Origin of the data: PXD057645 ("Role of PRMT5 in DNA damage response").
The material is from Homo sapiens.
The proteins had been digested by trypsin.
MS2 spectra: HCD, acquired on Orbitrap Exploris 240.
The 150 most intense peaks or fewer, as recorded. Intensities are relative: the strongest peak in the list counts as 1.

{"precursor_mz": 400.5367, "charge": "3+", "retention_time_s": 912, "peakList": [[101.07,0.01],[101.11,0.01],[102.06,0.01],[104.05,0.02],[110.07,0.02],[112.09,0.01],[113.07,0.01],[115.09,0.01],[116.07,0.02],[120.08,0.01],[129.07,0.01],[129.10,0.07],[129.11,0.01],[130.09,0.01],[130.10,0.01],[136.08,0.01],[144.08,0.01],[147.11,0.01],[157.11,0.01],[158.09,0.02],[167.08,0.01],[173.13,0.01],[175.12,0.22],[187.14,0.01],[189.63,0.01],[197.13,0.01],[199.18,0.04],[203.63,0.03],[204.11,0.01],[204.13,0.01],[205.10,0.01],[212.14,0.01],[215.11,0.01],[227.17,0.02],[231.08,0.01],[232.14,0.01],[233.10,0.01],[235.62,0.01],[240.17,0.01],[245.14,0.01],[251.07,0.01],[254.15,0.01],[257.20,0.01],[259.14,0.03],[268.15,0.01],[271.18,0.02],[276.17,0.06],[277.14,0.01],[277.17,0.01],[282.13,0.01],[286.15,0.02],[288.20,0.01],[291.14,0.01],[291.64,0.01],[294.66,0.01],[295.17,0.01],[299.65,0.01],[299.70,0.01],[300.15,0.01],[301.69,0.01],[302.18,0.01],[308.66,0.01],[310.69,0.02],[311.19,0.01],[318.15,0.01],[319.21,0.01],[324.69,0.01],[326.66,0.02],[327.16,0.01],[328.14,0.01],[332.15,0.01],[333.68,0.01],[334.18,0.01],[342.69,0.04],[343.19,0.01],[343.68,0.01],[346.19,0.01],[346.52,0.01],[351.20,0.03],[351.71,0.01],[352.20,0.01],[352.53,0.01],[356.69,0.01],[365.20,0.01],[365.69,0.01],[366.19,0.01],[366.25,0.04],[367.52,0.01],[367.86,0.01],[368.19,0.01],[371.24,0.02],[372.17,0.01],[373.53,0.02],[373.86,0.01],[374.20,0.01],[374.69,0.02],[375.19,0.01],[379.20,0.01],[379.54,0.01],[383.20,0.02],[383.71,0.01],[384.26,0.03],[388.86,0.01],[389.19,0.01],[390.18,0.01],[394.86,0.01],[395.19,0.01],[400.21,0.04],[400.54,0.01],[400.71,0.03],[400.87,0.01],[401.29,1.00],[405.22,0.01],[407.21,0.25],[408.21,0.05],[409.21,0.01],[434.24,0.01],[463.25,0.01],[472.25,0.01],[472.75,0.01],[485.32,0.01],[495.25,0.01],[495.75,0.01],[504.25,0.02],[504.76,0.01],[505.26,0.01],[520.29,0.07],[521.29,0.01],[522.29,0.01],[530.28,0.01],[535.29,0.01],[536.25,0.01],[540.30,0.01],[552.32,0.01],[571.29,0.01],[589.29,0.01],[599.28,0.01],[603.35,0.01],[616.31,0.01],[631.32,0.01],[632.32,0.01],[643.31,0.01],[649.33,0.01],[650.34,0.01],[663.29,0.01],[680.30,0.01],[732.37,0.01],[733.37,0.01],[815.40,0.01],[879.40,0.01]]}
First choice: KKM(ox)M(ox)EIMTR
Assignment confidence: very high
Error: +0.9 ppm
Cleavages seen: 7 of 8
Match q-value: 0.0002
Observed mass: 1198.588 Da
Labelled peaks: 101.11: a_1, 102.06: immonium E, 104.05: immonium M, 112.09: immonium R-NH3, 129.10: b_2²⁺, 129.11: immonium R, 157.11: y_1-H2O, 158.09: y_1-NH3, 175.12: y_1, 204.11: y_3²⁺, 205.10: internal MT-CO, 233.10: internal MT, 240.17: b_2-NH3, 257.20: b_2, 259.14: y_2-NH3, 276.17: y_2, 277.17: y_2+i, 332.15: b_5-NH3²⁺, 379.20: parent-CH4SO³⁺, 379.54: parent-CH4SO³⁺+i, 390.18: y_3-NH3, 394.86: parent-NH3³⁺, 395.19: parent-NH3³⁺+i, 400.54: parent³⁺, 400.87: parent³⁺+i, 407.21: y_3, 408.21: y_3+i, 504.25: y_8-CH4SO²⁺, 504.76: y_8-CH4SO²⁺+i, 505.26: y_8-CH4SO²⁺+2i, 520.29: y_4, 521.29: y_4+i, 536.25: y_8²⁺, 631.32: y_5-H2O, 632.32: y_5-H2O+i, 649.33: y_5, 650.34: y_5+i, 663.29: b_5-NH3, 732.37: y_6-CH4SO, 733.37: y_6-CH4SO+i, 879.40: y_7-CH4SO